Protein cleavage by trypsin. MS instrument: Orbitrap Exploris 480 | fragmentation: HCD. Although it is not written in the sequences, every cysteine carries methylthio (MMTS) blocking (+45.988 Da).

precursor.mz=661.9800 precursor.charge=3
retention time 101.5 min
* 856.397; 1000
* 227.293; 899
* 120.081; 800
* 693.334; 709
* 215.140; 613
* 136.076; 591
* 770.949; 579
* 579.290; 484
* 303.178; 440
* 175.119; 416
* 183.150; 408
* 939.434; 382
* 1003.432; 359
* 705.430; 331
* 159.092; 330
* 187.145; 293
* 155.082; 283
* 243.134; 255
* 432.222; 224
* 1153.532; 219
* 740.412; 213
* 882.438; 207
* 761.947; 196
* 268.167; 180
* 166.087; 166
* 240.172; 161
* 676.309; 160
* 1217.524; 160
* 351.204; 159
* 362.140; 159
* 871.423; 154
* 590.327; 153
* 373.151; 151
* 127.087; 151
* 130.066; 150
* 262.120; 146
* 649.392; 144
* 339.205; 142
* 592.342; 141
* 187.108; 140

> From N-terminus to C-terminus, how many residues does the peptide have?
It contains 16 residues.

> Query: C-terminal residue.
Residue: arginine (R).

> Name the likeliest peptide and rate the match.
1. LEGPIAWDVM[Oxidation]YNFEQR: 99%

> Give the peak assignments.
856.397 = y6, 120.081 = immonium F, 693.334 = y5, 215.140 = a2, 136.076 = immonium Y, 579.290 = y4, 303.178 = y2, 175.119 = y1, 939.434 = y7-64, 1003.432 = y7, 159.092 = immonium W, 155.082 = int GP, 243.134 = b2, 432.222 = y3, 1153.532 = y9-64, 882.438 = b8, 268.167 = int GPI, 676.309 = y5-17, 1217.524 = y9, 362.140 = int DVM[Oxidation], 373.151 = int AWD, 127.087 = int GP-28, 262.120 = int NF, 339.205 = int GPIA

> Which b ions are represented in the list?
b2 and b8.